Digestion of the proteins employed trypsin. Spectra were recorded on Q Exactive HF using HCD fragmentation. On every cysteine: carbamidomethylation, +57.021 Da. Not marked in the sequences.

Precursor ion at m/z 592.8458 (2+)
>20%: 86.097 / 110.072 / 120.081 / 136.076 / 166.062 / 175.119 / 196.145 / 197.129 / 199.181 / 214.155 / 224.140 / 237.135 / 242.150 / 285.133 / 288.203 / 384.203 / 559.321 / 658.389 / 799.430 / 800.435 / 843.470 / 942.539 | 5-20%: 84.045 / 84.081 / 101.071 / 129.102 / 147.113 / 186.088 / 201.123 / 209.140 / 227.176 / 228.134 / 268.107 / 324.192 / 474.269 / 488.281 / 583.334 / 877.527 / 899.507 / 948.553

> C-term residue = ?
Arginine (R)

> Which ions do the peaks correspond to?
86.097: imm(L/I)
175.119: y1
288.203: y2
110.072: imm(H)
237.135: b2
136.076: imm(Y)
948.553: y8
488.281: y4
84.045: imm(E-H2O)
209.140: a2

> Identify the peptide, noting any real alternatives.
VHAYIIAELR
Posterior probability: 0.98
Runners-up: n/a

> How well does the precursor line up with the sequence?
The mass error is +4.8 ppm, as the calculated m/z is 592.8429.

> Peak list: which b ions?
b2.

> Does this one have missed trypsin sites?
It has none.